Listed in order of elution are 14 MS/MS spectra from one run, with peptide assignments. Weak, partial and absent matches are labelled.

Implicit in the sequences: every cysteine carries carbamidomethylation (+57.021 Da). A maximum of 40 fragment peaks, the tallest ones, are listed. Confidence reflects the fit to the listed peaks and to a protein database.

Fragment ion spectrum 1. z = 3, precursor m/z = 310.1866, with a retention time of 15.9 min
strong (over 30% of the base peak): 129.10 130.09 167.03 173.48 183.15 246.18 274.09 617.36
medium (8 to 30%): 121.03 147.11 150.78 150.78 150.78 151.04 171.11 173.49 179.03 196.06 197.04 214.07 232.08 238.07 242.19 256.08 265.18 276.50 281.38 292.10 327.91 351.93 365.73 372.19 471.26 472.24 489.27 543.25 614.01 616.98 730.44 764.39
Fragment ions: y1 = 147.11, y2 = 246.18, y4 = 489.27, y5 = 617.36, y6 = 730.44, y6^2 = 365.73, y7^3 = 276.50, y1-18 = 129.10, y1-17 = 130.09, y4-18 = 471.26, y4-17 = 472.24, a2 = 171.11, int. KQD = 372.19
Proposed peptide: TPIKQDVK - 0.99
Modified residues: none | Elemental formula: C41H73N11O13 | Share of listed intensity explained: 34% | Neutral mass: 927.538 Da

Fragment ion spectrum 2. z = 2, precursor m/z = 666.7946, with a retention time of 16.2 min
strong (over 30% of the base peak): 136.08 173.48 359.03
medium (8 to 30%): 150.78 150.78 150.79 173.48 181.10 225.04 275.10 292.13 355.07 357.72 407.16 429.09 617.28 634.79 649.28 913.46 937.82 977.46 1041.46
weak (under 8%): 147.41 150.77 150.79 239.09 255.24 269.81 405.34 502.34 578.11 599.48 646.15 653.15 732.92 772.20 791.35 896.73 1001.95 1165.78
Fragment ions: y8 = 1041.46, b2 = 292.13, b3 = 407.16, y8-64 = 977.46, b2-17 = 275.10, precursor-64^2 = 634.79, imm Y = 136.08
Proposed peptide: YQDM(ox)VEEM(ox)KK - 0.60
Neutral mass: 1331.575 Da

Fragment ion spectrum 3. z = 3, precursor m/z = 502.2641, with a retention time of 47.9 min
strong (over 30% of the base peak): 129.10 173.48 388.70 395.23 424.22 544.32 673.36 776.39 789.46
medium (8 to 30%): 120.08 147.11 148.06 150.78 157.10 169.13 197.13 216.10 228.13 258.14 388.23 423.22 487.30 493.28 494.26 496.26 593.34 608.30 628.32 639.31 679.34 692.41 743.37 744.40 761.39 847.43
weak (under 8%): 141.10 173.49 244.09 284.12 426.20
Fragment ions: y3 = 388.23, y4 = 487.30, y5 = 544.32, y6 = 673.36, y7 = 744.40, y8^2 = 423.22, b7 = 761.39, b7-18 = 743.37, precursor-18^3 = 496.26
Proposed peptide: KMTEVATAEGVNVR - 0.90
Modified residues: none | Elemental formula: C62H109N19O22S | Share of listed intensity explained: 17% | Neutral mass: 1503.770 Da
Apparently also in the isolation window: GVAPADAAGFK [z=2] - y1 = 147.11, b2 = 157.10, b3 = 228.13, y5 = 493.28, y6 = 608.30, y7 = 679.34, y8 = 776.39, y9 = 847.43

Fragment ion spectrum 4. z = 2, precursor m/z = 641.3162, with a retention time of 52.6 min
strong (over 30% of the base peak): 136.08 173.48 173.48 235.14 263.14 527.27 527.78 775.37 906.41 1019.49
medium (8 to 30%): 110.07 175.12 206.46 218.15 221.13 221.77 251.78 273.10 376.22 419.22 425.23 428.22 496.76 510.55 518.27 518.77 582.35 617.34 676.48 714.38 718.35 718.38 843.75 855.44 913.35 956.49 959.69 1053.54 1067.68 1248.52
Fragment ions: y1 = 175.12, y8 = 718.35, y9 = 775.37, y10 = 906.41, y11 = 1019.49, b2 = 263.14, b3 = 376.22, a2 = 235.14, imm Y = 136.08
Proposed peptide: VYIMGGGEGATAR - 0.90
Modified residues: none | Elemental formula: C54H88N16O18S | Share of listed intensity explained: 41% | Neutral mass: 1280.618 Da

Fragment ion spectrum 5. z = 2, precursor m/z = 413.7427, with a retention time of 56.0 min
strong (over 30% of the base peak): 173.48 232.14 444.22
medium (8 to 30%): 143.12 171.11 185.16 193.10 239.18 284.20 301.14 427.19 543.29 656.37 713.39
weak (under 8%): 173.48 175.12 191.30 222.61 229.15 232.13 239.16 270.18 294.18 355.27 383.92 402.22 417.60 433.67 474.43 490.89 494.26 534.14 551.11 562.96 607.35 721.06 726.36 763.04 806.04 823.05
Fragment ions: y1 = 175.12, y2 = 232.14, y4 = 444.22, y4^2 = 222.61, y5 = 543.29, y6 = 656.37, y7 = 713.39, b2 = 171.11, b3 = 284.20, y4-17 = 427.19, a2 = 143.12, int. GLV = 270.18
Proposed peptide: LGLVPDGR - 0.99
Modified residues: none | Elemental formula: C36H63N11O11 | Share of listed intensity explained: 48% | Neutral mass: 825.471 Da

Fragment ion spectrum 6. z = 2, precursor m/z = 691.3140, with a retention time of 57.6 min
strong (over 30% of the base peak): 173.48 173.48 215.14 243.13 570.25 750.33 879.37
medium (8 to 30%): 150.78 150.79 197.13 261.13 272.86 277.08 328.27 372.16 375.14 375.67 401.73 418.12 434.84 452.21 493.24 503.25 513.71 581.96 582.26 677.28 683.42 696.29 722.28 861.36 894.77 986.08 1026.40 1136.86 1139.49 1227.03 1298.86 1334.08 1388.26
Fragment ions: y4 = 493.24, y6 = 750.33, y6^2 = 375.67, y7 = 879.37, y8 = 1026.40, y8^2 = 513.71, y9 = 1139.49, y9^2 = 570.25, b2 = 243.13, b4 = 503.25, y7-18 = 861.36, a2 = 215.14, int. IM(ox) = 261.13, int. M(ox)E = 277.08, int. PCC = 418.12
Proposed peptide: LEIM(ox)EPCCSVK - 0.99
Modified residues: oxidation on M4 | Elemental formula: C56H96N14O20S3 | Share of listed intensity explained: 51% | Neutral mass: 1380.613 Da

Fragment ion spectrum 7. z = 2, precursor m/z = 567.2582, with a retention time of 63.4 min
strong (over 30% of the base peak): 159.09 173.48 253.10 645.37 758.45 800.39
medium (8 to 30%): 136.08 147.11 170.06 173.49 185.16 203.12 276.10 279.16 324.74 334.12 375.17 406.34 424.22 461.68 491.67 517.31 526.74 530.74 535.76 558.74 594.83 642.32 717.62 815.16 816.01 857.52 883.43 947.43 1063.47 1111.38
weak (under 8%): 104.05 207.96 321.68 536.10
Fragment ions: y1 = 147.11, y4 = 424.22, y6 = 642.32, y8 = 800.39, y9 = 947.43, b2 = 334.12, y9-64 = 883.43, precursor-17^2 = 558.74, imm M = 104.05, imm Y = 136.08, imm W = 159.09
Proposed peptide: WM(ox)GTAFGGYK - 0.99
Modified residues: oxidation on M2 | Elemental formula: C53H72N12O14S | Share of listed intensity explained: 26% | Neutral mass: 1132.502 Da
Apparently also in the isolation window: SGMVIQTLQR [z=2] - b3 = 276.10, b4 = 375.17, y4 = 517.31, y5 = 645.37, y6 = 758.45, y7 = 857.52

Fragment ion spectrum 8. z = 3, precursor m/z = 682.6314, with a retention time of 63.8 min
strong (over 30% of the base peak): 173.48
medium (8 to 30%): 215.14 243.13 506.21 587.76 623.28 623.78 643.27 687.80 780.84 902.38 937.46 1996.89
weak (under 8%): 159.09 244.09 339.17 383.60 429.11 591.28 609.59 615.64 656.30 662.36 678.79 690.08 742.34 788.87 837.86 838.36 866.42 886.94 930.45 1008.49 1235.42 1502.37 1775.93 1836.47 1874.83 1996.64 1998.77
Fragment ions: y5 = 506.21, y6 = 643.27, y7 = 742.34, y11^2 = 587.76, y12^2 = 623.28, y13^2 = 687.80, y14^2 = 780.84, y15^2 = 837.86, y16^2 = 902.38, b2 = 243.13, y12-64^2 = 591.28, y13-18^2 = 678.79, a2 = 215.14, imm W = 159.09, y12^2 13C = 623.78, y15^2 13C = 838.36
Proposed peptide: LEENWEAGEM(ox)VVHGCGGR - 0.99
Modified residues: oxidation on M10 | Elemental formula: C84H128N26O30S2 | Share of listed intensity explained: 42% | Neutral mass: 2044.872 Da

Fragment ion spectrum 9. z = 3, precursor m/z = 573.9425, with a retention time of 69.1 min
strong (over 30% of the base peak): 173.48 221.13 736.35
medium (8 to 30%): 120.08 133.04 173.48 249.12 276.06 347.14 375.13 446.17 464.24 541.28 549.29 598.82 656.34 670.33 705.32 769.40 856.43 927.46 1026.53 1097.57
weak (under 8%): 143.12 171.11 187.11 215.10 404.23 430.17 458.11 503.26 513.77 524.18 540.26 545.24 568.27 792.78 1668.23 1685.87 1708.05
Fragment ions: y3 = 404.23, y4 = 541.28, y5 = 670.33, y6 = 769.40, y7 = 856.43, y8 = 927.46, y8^2 = 464.24, y9 = 1026.53, y9^2 = 513.77, y10 = 1097.57, y10^2 = 549.29, y11^2 = 598.82, y12^2 = 656.34, y13^2 = 736.35, y14^3 = 540.26, b2 = 249.12, b4 = 524.18, a2 = 221.13, precursor-17^3 = 568.27, int. VA-28 = 143.12, int. VA = 171.11, int. SV = 187.11, int. DV = 215.10, int. CD = 276.06, int. CDV = 375.13, int. CDVA = 446.17, imm F = 120.08, imm C(cam) = 133.04
Proposed peptide: TFCDVAVASVEHTQR - 0.99
Modified residues: only the fixed ones | Elemental formula: C72H114N22O25S | Share of listed intensity explained: 78% | Neutral mass: 1718.806 Da

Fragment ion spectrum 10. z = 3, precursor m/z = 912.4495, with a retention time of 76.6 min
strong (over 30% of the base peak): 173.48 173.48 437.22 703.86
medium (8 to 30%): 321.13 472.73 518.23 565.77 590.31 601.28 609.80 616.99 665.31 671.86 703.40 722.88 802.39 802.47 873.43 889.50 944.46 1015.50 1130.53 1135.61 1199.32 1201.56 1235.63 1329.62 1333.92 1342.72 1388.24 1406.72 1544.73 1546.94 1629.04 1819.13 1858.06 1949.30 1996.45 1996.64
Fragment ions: y6 = 590.31, y7 = 703.40, y8 = 802.47, y9 = 889.50, y11 = 1135.61, y14 = 1406.72, y14^2 = 703.86, b7 = 802.39, b8 = 873.43, b8^2 = 437.22, b9 = 944.46, b9^2 = 472.73, b10 = 1015.50, b11 = 1130.53, b11^2 = 565.77, b12 = 1201.56, b12^2 = 601.28, b13 = 1329.62, b13^2 = 665.31, y14-64 = 1342.72, y14-64^2 = 671.86, int. PSSM(ox)V = 518.23
Proposed peptide: LRGESMQAAADAQPSSM(ox)VSVIGLDSAK - 0.90
Modified residues: oxidation on M17 | Elemental formula: C112H191N33O42S2 | Share of listed intensity explained: 58% | Neutral mass: 2734.327 Da

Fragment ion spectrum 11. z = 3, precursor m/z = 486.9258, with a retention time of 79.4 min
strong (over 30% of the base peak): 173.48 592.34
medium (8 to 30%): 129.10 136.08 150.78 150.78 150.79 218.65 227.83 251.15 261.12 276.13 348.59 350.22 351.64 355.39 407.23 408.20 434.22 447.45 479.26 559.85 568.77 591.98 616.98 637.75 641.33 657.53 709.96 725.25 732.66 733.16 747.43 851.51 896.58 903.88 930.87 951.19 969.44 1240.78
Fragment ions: y3 = 407.23, y5 = 641.33, y7^2 = 434.22, b2 = 251.15, b3 = 350.22, b4 = 479.26, b5 = 592.34, y1-18 = 129.10, imm Y = 136.08
Proposed peptide: IHVELPEAYPYK - 0.99
Modified residues: none | Elemental formula: C70H103N15O19 | Share of listed intensity explained: 32% | Neutral mass: 1457.756 Da

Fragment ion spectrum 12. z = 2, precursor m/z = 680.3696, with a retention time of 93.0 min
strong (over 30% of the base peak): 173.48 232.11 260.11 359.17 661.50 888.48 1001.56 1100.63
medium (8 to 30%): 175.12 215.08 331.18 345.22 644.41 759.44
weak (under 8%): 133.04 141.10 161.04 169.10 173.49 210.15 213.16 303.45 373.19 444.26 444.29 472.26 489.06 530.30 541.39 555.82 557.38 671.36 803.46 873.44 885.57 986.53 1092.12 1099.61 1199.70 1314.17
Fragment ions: y1 = 175.12, y3 = 345.22, y4 = 444.29, y5 = 557.38, y6 = 644.41, y7 = 759.44, y8 = 888.48, y9 = 1001.56, y10 = 1100.63, y11 = 1199.70, b2 = 260.11, b3 = 359.17, b4 = 472.26, a1 = 133.04, a2 = 232.11, a3 = 331.18, a4 = 444.26, precursor-18^2 = 671.36, int. VI = 213.16
Proposed peptide: CVVIEDSLVGLR - 0.99
Modified residues: only the fixed ones | Elemental formula: C58H102N16O19S | Share of listed intensity explained: 76% | Neutral mass: 1358.725 Da

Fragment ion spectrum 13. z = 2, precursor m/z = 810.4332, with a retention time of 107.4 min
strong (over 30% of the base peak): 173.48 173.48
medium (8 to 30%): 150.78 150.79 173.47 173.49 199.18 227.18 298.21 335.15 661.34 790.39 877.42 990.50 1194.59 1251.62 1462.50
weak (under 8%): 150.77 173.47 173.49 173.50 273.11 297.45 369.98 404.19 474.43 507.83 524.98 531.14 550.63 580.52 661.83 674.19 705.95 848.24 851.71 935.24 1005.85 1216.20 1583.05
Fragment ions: y2 = 335.15, y6 = 661.34, y7 = 790.39, y8 = 877.42, y9 = 990.50, y11 = 1194.59, y12 = 1251.62, y13^2 = 661.83, b2 = 227.18, b3 = 298.21, a2 = 199.18
Proposed peptide: IIAAGGFLSEIGGVCR - 0.99
Modified residues: only the fixed ones | Elemental formula: C71H118N20O21S | Share of listed intensity explained: 30% | Neutral mass: 1618.852 Da

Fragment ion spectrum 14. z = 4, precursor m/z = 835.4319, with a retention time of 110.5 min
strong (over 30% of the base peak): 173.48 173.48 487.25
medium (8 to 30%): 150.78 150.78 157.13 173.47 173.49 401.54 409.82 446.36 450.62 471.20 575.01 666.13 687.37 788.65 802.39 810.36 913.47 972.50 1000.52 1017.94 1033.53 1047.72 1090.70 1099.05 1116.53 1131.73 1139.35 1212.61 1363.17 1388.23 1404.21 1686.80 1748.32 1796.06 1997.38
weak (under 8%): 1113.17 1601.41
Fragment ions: y4 = 487.25, y6 = 687.37, y7 = 802.39, y9 = 972.50, b16^2 = 913.47, b19^2 = 1099.05, b22^2 = 1212.61, a2 = 157.13
Proposed peptide: AIETGWLHPTLNQHNLIEEVAGIDTVPNEK - 0.60
Neutral mass: 3337.698 Da

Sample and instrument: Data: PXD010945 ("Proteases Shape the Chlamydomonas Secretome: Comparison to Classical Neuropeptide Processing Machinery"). Sample organism: Chlamydomonas reinhardtii. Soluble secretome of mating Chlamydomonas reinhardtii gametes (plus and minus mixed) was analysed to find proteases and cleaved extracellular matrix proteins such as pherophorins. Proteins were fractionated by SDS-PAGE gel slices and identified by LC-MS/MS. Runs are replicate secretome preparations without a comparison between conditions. Recorded for this sample: material: soluble secretome of mating gametes; extract: SDS-PAGE gel slice, tryptic digest. The proteins were cleaved with trypsin. Data were collected with HCD fragmentation on Orbitrap Fusion.